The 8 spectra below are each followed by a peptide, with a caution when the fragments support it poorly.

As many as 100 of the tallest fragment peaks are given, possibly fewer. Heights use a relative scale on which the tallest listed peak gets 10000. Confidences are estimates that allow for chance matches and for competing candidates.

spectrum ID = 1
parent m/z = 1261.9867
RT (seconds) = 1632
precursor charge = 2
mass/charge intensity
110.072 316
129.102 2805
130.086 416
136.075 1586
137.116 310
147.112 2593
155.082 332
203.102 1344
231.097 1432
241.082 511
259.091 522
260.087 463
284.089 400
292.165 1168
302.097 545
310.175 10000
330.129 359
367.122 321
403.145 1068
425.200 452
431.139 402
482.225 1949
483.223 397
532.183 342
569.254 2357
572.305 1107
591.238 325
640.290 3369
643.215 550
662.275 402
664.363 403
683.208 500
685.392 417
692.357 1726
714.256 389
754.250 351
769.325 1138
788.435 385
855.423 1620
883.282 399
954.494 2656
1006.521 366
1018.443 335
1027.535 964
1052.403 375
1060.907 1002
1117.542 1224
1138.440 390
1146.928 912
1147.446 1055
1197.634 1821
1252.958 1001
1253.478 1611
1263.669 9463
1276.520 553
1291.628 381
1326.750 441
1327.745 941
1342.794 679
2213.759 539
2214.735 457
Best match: TEGDEEAEEEQEENLEASGDYK with a sodium ion in place of a proton (+21.982 Da); the site is not settled
Assignment confidence: good, 90%
Other contenders: none
Ion assignments: y(1) +K = 147.112, y(2) +Y = 310.175, y(3) +D = 425.200, y(4) +G = 482.225, y(5) +S = 569.254, y(6) +A = 640.290, y(7) +E = 769.325, y(18) 2+ = 1060.907, y(20) 2+ +GD = 1146.928, b(2) +TE = 231.097, b(4) +GD = 403.145, b(5) +E = 532.183, b(6) +E[Cation:Na] = 683.208, b(7) +A = 754.250, b(8) +E = 883.282, b(20) = 2213.759, y(1)-H2O = 129.102, y(1)-NH3 = 130.086, y(2)-H2O = 292.165, y(18)-NH3 2+ = 1052.403, y(20)-NH3 2+ = 1138.440, a(2) = 203.102, parent-H2O 2+ = 1252.958, parent-NH3 2+ = 1253.478, int(EE-H2O) = 241.082, int(EE) = 259.091, int(SGD) = 260.087, int(EGD-H2O) = 284.089, int(EGD) = 302.097, int(AEE) = 330.129, int(EGDE) = 431.139, imm(Y) = 136.075

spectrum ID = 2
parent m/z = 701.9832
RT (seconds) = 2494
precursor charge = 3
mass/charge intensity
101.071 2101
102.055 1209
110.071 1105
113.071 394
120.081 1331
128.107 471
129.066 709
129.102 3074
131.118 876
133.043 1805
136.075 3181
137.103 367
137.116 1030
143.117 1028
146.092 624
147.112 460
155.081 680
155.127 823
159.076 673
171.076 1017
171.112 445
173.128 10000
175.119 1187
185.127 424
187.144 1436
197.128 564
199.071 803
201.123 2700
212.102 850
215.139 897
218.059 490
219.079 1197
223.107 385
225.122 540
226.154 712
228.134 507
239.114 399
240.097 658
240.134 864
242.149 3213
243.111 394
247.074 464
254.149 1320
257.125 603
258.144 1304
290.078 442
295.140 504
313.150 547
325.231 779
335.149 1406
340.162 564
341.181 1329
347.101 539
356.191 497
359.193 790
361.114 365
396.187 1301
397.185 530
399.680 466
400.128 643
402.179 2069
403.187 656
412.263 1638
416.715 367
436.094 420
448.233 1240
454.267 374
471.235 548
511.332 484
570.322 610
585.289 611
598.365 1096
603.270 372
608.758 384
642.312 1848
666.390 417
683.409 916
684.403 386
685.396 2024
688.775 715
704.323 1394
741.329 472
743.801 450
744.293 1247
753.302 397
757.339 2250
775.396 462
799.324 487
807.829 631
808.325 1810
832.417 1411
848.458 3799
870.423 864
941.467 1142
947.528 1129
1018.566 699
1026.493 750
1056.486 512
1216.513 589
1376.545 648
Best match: SLGTIQQC[Carbamidomethyl]C[Carbamidomethyl]DAIDH[Carbamidomethyl]LC[Carbamidomethyl]R
Assignment confidence: tentative, 60%
Other contenders: SLGTIQQC[Carbamidomethyl]C[Carbamidomethyl]DAID[Carbamidomethyl]HLC[Carbamidomethyl]R, speculative, 15%
Same sequence; the site is what is uncertain.
Ion assignments (top candidate): y(1) +R = 175.119, y(2) +C[Carbamidomethyl] = 335.149, y(3) +L = 448.233, y(4) +H[Carbamidomethyl] = 642.312, y(5) +D = 757.339, y(6) +I = 870.423, y(7) +A = 941.467, y(7) 2+ = 471.235, y(8) +D = 1056.486, y(9) +C[Carbamidomethyl] = 1216.513, y(9) 2+ = 608.758, y(10) +C[Carbamidomethyl] = 1376.545, y(10) 2+ = 688.775, b(2) +SL = 201.123, b(3) +G = 258.144, b(4) +T = 359.193, y(4)-NH3 2+ = 313.150, y(11)-H2O 2+ = 743.801, y(11)-NH3 2+ = 744.293, y(12)-H2O 2+ = 807.829, y(12)-NH3 2+ = 808.325, b(3)-H2O = 240.134, b(4)-H2O = 341.181, b(5)-H2O = 454.267, a(2) = 173.128, int(C[Carbamidomethyl]DA) = 347.101, int(C[Carbamidomethyl]C[Carbamidomethyl]D) = 436.094, imm(Q) = 101.071, imm(H) = 110.071, imm(C(cam)) = 133.043

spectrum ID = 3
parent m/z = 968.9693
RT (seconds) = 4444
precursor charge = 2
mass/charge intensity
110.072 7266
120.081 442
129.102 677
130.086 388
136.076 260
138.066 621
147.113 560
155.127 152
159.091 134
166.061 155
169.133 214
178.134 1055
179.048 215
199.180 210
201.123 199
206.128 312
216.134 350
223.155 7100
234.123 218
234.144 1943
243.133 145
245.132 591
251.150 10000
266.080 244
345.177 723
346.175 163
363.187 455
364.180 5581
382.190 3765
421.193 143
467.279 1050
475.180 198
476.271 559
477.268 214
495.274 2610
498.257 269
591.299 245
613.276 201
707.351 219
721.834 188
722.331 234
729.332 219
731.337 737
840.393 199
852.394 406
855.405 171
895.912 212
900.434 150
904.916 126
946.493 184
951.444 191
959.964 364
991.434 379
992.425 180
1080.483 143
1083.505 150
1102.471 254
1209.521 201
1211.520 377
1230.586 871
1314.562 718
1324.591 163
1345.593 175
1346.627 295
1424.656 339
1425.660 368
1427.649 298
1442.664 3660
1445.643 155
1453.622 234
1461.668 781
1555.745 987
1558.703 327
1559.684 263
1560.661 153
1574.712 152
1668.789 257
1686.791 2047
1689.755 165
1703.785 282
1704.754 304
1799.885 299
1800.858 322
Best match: HLMLPDFDLLEDIESK with a sodium ion in place of a proton (+21.982 Da); the site is not settled
Assignment confidence: good, 90%
Other contenders: none
Ion assignments: y(1) +K = 147.113, y(2) +S = 234.144, y(3) +E = 363.187, y(4) +I = 476.271, y(5) +D = 591.299, y(9) = 1083.505, y(10) +F = 1230.586, y(11) +D = 1345.593, y(12) +P = 1442.664, y(12) 2+ = 721.834, y(13) +L = 1555.745, y(14) +M = 1686.791, y(15) +L = 1799.885, y(15) 2+ = 900.434, b(2) +HL = 251.150, b(3) +M = 382.190, b(4) +L = 495.274, b(6) +PD = 707.351, b(8) +FD[Cation:Na] = 991.434, b(11) +LLE = 1346.627, b(12) +D = 1461.668, b(12) 2+ = 731.337, b(14) +IE = 1703.785, b(14) 2+ = 852.394, b(15) 2+ +S = 895.912, y(1)-H2O = 129.102, y(1)-NH3 = 130.086, y(2)-H2O = 216.134, y(3)-H2O = 345.177, y(12)-H2O = 1424.656, y(14)-H2O = 1668.789, b(3)-H2O = 364.180, b(4)-H2O = 477.268, b(12)-H2O 2+ = 722.331, a(2) = 223.155, a(4) = 467.279, parent-H2O 2+ = 959.964, int(LE) = 243.133, int(LM) = 245.132, imm(H) = 110.072, imm(F) = 120.081, y(12)-H2O iso1 = 1425.660

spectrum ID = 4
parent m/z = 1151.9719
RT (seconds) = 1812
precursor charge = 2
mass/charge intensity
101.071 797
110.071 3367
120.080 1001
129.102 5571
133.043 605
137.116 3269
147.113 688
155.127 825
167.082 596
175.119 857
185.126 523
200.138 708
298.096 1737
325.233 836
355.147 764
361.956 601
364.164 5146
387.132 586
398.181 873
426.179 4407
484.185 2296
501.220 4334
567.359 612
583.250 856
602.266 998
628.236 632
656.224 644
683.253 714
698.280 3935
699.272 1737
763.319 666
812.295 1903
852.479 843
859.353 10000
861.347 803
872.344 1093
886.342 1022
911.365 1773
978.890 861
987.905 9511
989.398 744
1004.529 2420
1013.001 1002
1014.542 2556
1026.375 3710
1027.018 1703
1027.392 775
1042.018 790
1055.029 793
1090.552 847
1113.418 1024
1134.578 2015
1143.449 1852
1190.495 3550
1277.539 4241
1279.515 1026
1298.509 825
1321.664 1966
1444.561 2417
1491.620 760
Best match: C[Pyro-carbamidomethyl]GKPPC[Carbamidomethyl]EVDSPSFPC[Carbamidomethyl]THC[Carbamidomethyl]GK
Assignment confidence: fair, 70%
Other contenders: none
Ion assignments: y(1) +K = 147.113, y(3) +C[Carbamidomethyl]G = 364.164, y(4) +H = 501.220, y(5) +T = 602.266, y(7) +PC[Carbamidomethyl] = 859.353, y(10) +PSF = 1190.495, y(11) +S = 1277.539, y(13) +VD = 1491.620, y(17) 2+ = 987.905, b(4) = 426.179, b(6) +PC[Carbamidomethyl] = 683.253, b(7) +E = 812.295, b(8) +V = 911.365, b(9) +D = 1026.375, b(10) +S = 1113.418, b(13) +PSF = 1444.561, y(1)-H2O = 129.102, y(4)-NH3 = 484.185, y(8)-NH3 = 989.398, y(17)-H2O 2+ = 978.890, b(12)-H2O = 1279.515, a(4) = 398.181, parent-NH3 2+ = 1143.449, int(HC[Carbamidomethyl]) = 298.096, int(PC[Carbamidomethyl]E) = 387.132, int(PPC[Carbamidomethyl]EV) = 583.250, int(PC[Carbamidomethyl]THC[Carbamidomethyl]) = 656.224, int(PPC[Carbamidomethyl]EVD) = 698.280, imm(H) = 110.071, imm(F) = 120.080, imm(C(cam)) = 133.043

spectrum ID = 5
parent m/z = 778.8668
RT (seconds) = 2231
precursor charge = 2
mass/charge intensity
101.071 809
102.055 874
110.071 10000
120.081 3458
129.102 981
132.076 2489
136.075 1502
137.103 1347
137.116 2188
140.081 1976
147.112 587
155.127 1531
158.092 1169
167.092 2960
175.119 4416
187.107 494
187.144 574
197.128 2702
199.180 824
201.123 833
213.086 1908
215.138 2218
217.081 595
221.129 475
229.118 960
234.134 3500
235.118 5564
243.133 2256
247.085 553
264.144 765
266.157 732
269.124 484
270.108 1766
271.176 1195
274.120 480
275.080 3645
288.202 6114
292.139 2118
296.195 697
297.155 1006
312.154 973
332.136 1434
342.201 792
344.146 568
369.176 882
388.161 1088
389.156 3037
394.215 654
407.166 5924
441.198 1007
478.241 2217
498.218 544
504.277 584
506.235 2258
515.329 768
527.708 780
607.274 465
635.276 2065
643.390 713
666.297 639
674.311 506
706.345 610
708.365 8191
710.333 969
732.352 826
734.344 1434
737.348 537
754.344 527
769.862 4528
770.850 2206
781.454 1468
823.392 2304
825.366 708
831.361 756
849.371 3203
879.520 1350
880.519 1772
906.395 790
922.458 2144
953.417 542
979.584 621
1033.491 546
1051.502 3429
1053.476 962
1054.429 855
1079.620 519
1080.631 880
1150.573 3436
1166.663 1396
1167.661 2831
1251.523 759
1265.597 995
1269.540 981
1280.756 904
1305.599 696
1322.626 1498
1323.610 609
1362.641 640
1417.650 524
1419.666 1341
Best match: HPD[Carbamidomethyl]VEVDGFSELR
Assignment confidence: fair, 75%
Other contenders: none
Ion assignments: y(1) +R = 175.119, y(2) +L = 288.202, y(4) +SE = 504.277, y(6) +GF = 708.365, y(7) +D = 823.392, y(8) +V = 922.458, y(9) +E = 1051.502, y(10) +V = 1150.573, y(11) +D[Carbamidomethyl] = 1322.626, y(12) +P = 1419.666, y(12) 2+ = 710.333, b(2) +HP = 235.118, b(3) +D[Carbamidomethyl] = 407.166, b(4) +V = 506.235, b(5) +E = 635.276, b(6) +V = 734.344, b(7) +D = 849.371, b(8) +G = 906.395, b(11) +FSE = 1269.540, y(1)-NH3 = 158.092, y(2)-NH3 = 271.176, y(9)-H2O = 1033.491, y(11)-NH3 = 1305.599, b(3)-H2O = 389.156, b(7)-H2O = 831.361, b(11)-H2O = 1251.523, a(4) = 478.241, a(6) = 706.345, parent-H2O 2+ = 769.862, int(VE-CO) = 201.123, int(EL-CO) = 215.138, int(SE) = 217.081, int(VE) = 229.118, int(EL) = 243.133, int(PD[Carbamidomethyl]) = 270.108, int(EVD) = 344.146, int(PD[Carbamidomethyl]V) = 369.176, int(PD[Carbamidomethyl]VE) = 498.218, imm(E) = 102.055, imm(H) = 110.071, imm(F) = 120.081

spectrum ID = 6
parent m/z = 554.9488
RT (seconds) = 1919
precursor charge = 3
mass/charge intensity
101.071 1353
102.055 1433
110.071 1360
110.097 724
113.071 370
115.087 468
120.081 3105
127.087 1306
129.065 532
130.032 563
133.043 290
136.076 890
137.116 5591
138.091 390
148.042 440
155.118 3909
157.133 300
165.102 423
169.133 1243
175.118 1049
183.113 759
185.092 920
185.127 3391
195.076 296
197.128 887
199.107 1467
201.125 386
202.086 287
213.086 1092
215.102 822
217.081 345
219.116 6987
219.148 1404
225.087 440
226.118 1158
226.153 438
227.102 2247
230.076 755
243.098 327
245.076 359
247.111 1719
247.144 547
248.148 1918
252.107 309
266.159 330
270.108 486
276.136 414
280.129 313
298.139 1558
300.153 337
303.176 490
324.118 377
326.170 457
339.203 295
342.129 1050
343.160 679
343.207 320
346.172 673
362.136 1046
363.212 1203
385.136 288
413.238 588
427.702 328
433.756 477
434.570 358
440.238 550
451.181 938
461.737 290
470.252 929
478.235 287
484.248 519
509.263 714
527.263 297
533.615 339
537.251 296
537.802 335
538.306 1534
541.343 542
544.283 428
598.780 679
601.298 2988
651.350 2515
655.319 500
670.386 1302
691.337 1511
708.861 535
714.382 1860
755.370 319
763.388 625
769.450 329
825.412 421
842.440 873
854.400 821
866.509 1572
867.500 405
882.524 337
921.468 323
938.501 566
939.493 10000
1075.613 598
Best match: M[Oxidation]VDPEK[Label:13C(6)15N(2)]PQLGMIDR[Label:13C(6)15N(4)]
Assignment confidence: firm, 99%
Other contenders: none
Bond coverage: 11 of 13 | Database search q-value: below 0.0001
Ion assignments: y(1) +R[Label:13C(6)15N(4)] = 185.127, y(2) +D = 300.153, y(3) +I = 413.238, y(4) +M = 544.283, y(5) +G = 601.298, y(6) +L = 714.382, y(7) +Q = 842.440, y(8) +P = 939.493, y(8) 2+ = 470.252, y(9) 2+ +K[Label:13C(6)15N(2)] = 538.306, y(11) 2+ +PE = 651.350, y(11) 3+ = 434.570, y(12) 2+ +D = 708.861, b(2) +M[Oxidation]V = 247.111, b(3) +D = 362.136, y(7)-NH3 = 825.412, y(8)-NH3 2+ = 461.737, b(2)-CH4SO = 183.113, b(3)-CH4SO = 298.139, a(2) = 219.116, parent-CH4SO 3+ = 533.615, int(DPE-H2O) = 324.118, int(PQL) = 339.203, int(DPE) = 342.129, int(PEK[Label:13C(6)15N(2)]) = 363.212, int(DPEK[Label:13C(6)15N(2)]) = 478.235, int(PQLGM) = 527.263, imm(Q) = 101.071, imm(E) = 102.055

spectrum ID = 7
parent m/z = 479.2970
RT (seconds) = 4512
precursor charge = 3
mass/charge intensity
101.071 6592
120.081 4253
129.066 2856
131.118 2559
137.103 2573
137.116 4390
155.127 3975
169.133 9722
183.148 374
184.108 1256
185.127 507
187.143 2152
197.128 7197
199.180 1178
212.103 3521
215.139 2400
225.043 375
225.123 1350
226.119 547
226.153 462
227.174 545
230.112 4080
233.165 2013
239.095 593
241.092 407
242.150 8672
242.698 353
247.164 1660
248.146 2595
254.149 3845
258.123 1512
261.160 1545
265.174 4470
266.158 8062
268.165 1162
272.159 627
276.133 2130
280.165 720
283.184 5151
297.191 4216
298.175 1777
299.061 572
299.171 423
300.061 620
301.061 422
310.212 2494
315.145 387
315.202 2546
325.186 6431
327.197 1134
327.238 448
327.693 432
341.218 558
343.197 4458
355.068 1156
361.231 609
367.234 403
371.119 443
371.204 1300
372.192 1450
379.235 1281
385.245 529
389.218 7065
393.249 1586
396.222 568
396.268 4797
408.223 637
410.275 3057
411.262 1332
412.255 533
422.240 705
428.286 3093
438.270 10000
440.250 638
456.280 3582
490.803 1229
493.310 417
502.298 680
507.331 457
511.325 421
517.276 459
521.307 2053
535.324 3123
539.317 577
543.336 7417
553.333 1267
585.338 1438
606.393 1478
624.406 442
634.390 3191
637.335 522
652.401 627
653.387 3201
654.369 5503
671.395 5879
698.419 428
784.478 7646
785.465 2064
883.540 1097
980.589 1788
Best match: AGTLLPVIQFLQK[Label:13C(6)15N(2)]
Assignment confidence: firm, 99%
Other contenders: none
Bond coverage: 11 of 12 | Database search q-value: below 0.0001
Ion assignments: y(1) +K[Label:13C(6)15N(2)] = 155.127, y(2) +Q = 283.184, y(3) +L = 396.268, y(4) +F = 543.336, y(5) +Q = 671.395, y(6) +I = 784.478, y(7) +V = 883.540, y(8) 2+ +P = 490.803, b(2) +AG = 129.066, b(3) +T = 230.112, b(4) +L = 343.197, b(5) +L = 456.280, b(6) +P = 553.333, b(7) +V = 652.401, y(1)-H2O = 137.116, y(2)-H2O = 265.174, y(2)-NH3 = 266.158, y(5)-NH3 = 654.369, b(3)-H2O = 212.103, b(4)-H2O = 325.186, b(5)-H2O = 438.270, b(6)-H2O = 535.324, b(7)-H2O = 634.390, a(2) = 101.071, a(4) = 315.202, a(5) = 428.286, a(7) = 624.406, int(PV-CO) = 169.133, int(TL-CO) = 187.143, int(PV) = 197.128, int(LL-CO) = 199.180, int(TL) = 215.139, int(LL) = 227.174, int(FL-CO) = 233.165, int(IQ) = 242.150, int(GTL-H2O) = 254.149, int(FL) = 261.160, int(GTL) = 272.159, int(QF) = 276.133, int(LPV) = 310.212, int(VIQ) = 341.218, int(GTLL) = 385.245, int(IQF) = 389.218, int(IQFL) = 502.298, int(QFLQ) = 517.276, int(PVIQF) = 585.338, int(PVIQFL) = 698.419, imm(F) = 120.081

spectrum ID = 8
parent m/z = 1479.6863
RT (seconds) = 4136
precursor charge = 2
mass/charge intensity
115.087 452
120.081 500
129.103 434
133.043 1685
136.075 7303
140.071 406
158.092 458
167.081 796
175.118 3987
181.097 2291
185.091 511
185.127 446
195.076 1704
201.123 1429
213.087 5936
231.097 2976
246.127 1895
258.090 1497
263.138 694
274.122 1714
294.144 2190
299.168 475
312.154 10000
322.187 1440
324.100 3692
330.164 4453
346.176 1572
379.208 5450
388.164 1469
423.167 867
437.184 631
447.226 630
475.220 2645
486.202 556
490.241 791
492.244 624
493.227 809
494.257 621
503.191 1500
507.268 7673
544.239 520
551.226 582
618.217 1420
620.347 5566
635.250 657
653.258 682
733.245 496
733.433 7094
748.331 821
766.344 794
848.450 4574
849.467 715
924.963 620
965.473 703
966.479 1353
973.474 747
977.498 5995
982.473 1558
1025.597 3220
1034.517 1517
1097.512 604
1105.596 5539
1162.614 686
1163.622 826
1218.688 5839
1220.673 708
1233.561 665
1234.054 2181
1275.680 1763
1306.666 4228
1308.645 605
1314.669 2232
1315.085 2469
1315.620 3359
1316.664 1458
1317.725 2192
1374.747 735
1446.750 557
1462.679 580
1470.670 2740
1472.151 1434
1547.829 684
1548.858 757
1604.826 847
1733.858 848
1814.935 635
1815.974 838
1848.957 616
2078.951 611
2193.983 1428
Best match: ETVYC[Carbamidomethyl]LNDDD[Carbamidomethyl]ETEVLKEDIIQGFR
Assignment confidence: speculative, 30%
Other contenders: ETVYC[Carbamidomethyl]LNDDDE[Carbamidomethyl]TEVLKEDIIQGFR, speculative, 30%; ETVYC[Carbamidomethyl]LNDD[Carbamidomethyl]DETEVLKEDIIQGFR, speculative, 5%; ETVYC[Carbamidomethyl]LNDDDETE[Carbamidomethyl]VLKEDIIQGFR, speculative, 5%
Same sequence; the site is what is uncertain.
Ion assignments (top candidate): y(1) +R = 175.118, y(2) +F = 322.187, y(3) +G = 379.208, y(4) +Q = 507.268, y(5) +I = 620.347, y(6) +I = 733.433, y(7) +D = 848.450, y(8) +E = 977.498, y(9) +K = 1105.596, y(10) +L = 1218.688, y(13) +TEV = 1547.829, y(15) +D[Carbamidomethyl]E = 1848.957, y(15) 2+ = 924.963, y(16) 2+ +D = 982.473, y(17) +D = 2078.951, y(20) 2+ +C[Carbamidomethyl]LN = 1233.561, y(21) 2+ +Y = 1315.085, b(2) +ET = 231.097, b(3) +V = 330.164, b(4) +Y = 493.227, b(5) +C[Carbamidomethyl] = 653.258, b(6) +L = 766.344, y(1)-NH3 = 158.092, y(4)-NH3 = 490.241, y(16)-H2O 2+ = 973.474, b(2)-H2O = 213.087, b(3)-H2O = 312.154, b(4)-H2O = 475.220, b(5)-H2O = 635.250, b(6)-H2O = 748.331, parent-H2O 2+ = 1470.670, int(TV) = 201.123, int(C[Carbamidomethyl]L-CO) = 246.127, int(VY) = 263.138, int(C[Carbamidomethyl]L) = 274.122, int(IQG) = 299.168, int(YC[Carbamidomethyl]) = 324.100, int(C[Carbamidomethyl]LN) = 388.164, int(VYC[Carbamidomethyl]) = 423.167, int(YC[Carbamidomethyl]L) = 437.184, int(C[Carbamidomethyl]LND) = 503.191, int(YC[Carbamidomethyl]LN) = 551.226, imm(F) = 120.081, imm(C(cam)) = 133.043, imm(Y) = 136.075

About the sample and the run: Sampled organism(s): Homo sapiens. Sample details: strain: HEK293T; material: nuclear extract pull-down; extract: mononucleosome pull-down, in-gel digest; bait: H2AK119ub1 mononucleosome and unmodified H2A mononucleosome mixed. Proteolytic enzyme: trypsin. Fragmentation by HCD; spectra measured on Q Exactive.